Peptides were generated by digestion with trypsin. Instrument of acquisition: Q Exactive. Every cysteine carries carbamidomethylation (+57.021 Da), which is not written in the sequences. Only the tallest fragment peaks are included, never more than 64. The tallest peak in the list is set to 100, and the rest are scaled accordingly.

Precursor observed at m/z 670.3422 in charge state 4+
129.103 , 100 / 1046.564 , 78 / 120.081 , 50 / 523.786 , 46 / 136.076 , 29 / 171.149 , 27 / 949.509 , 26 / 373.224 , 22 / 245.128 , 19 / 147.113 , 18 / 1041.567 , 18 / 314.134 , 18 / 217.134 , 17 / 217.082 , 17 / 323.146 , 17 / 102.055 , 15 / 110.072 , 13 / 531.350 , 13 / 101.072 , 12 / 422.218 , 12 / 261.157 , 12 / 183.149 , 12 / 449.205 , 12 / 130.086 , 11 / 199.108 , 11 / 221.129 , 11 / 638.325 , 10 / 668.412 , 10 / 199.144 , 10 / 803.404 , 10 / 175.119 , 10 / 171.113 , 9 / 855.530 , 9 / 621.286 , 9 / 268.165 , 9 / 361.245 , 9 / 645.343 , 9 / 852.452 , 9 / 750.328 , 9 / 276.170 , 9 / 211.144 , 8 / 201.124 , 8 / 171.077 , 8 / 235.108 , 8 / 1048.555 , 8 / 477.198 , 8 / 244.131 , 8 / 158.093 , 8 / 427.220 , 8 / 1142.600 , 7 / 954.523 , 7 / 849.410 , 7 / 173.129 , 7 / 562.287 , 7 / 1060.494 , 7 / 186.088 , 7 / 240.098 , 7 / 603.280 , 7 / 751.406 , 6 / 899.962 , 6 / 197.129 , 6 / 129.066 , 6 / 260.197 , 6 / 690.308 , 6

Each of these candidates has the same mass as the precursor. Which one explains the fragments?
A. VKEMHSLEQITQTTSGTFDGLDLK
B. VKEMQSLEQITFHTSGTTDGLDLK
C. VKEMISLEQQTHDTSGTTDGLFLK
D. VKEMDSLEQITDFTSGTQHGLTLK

Choice D (VKEMDSLEQITDFTSGTQHGLTLK). b and y ion matches: 2 for A, 3 for B, 2 for C and 13 for D.

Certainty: 0.99
Interpreted peaks: 101.072 -> imm. Q; 102.055 -> imm. E; 110.072 -> imm. H; 120.081 -> imm. F; 129.103 -> y1-H2O; 130.086 -> y1-NH3; 147.113 -> y1; 211.144 -> b2-NH3; 260.197 -> y2; 323.146 -> int QHG; 361.245 -> y3; 531.350 -> y5; 603.280 -> b5; 645.343 -> y12²⁺; 668.412 -> y6; 690.308 -> b6; 803.404 -> b7; 954.523 -> y9; 1041.567 -> y10; 1060.494 -> b9; 1142.600 -> y11